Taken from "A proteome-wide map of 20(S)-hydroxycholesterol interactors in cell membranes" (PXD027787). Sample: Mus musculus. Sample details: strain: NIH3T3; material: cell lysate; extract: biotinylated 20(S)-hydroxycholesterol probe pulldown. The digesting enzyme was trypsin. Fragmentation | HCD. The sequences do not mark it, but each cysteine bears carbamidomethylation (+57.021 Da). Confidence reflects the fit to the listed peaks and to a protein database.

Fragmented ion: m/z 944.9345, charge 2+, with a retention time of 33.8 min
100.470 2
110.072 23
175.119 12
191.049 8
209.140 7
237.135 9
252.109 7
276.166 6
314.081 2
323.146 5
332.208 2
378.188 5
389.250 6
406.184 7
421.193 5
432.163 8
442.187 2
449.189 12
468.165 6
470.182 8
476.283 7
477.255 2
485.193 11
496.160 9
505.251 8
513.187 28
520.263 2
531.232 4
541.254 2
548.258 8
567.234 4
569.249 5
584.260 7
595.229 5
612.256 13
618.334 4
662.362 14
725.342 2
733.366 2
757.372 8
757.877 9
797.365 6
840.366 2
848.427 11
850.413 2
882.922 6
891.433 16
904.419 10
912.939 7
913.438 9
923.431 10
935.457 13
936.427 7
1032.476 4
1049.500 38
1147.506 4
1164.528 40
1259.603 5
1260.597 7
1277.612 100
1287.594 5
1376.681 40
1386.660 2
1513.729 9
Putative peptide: (carb)-M(ox)ANHVLDNSGEWSLTR (prob. 0.90)
Mods: carbamylation on the N-terminus and oxidation on M1
Precursor error: +0.6 ppm
Matched intensity: 78%
Backbone bonds with an ion: 13 of 15
Protein: Dephospho-CoA kinase domain-containing protein (Dcakd, Q8BHC4)
Taxon: Mus musculus
Residues whose order the peaks leave open: A2-N3, G10-E11
Interpreted peaks: [(110.072, "imm(H)"), (175.119, "y1+"), (191.049, "b1+"), (209.140, "int. HV-CO"), (237.135, "int. HV"), (252.109, "int. NH"), (276.166, "y2+"), (323.146, "int. ANH"), (389.250, "y3+"), (449.189, "b4-CH4SO+"), (476.283, "y4+"), (485.193, "a4+"), (496.160, "b4-NH3+"), (513.187, "b4+"), (548.258, "b5-CH4SO+"), (584.260, "a5+"), (595.229, "b5-NH3+"), (612.256, "b5+"), (662.362, "y5+"), (725.342, "b6+"), (757.372, "y13++"), (757.877, "y13++ isotope"), (840.366, "b7+"), (848.427, "y7+"), (912.939, "parent-CH4SO++"), (913.438, "parent-CH4SO++ isotope"), (935.457, "y8+"), (936.427, "parent-NH3++"), (1032.476, "y9-NH3+"), (1049.500, "y9+"), (1147.506, "y10-NH3+"), (1164.528, "y10+"), (1259.603, "y11-H2O+"), (1260.597, "y11-H2O+ isotope"), (1277.612, "y11+"), (1376.681, "y12+"), (1513.729, "y13+")]